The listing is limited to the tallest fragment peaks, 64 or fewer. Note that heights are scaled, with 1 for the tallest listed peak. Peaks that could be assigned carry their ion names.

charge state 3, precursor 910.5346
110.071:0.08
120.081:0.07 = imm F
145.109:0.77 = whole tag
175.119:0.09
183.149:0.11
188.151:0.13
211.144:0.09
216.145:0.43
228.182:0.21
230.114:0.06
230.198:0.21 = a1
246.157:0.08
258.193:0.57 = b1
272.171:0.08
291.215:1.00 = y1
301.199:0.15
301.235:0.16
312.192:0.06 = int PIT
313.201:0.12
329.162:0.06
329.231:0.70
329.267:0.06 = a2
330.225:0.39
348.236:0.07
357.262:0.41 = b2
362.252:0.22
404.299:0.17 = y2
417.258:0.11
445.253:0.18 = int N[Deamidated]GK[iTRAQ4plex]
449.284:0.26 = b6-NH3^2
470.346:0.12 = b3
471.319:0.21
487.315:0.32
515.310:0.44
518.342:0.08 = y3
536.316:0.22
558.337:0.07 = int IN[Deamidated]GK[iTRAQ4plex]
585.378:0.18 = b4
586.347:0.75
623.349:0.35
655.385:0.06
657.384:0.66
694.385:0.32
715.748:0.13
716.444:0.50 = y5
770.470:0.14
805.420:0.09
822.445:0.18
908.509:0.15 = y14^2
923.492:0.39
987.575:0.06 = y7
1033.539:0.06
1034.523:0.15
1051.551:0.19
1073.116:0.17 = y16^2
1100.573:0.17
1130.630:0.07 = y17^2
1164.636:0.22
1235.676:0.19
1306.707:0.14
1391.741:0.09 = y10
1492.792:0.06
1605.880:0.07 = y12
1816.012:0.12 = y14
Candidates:
  [iTRAQ4plex]-LVIN[Deamidated]GK[iTRAQ4plex]PITIFQERDPTNIK[iTRAQ4plex], firm
Calculated monoisotopic mass: 2728.5853 Da
Precursor mass error: -1.2 ppm
Bond coverage: 12 of 19
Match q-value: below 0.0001
Neutral mass: 2728.582 Da

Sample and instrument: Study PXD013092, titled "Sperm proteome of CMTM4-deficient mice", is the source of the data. Sample source (organism): Mus musculus. Experimental condition: material: sperm; itraq mix: Cmtm4 knockout and wild type. Digestion was done with trypsin. The instrument was Q Exactive.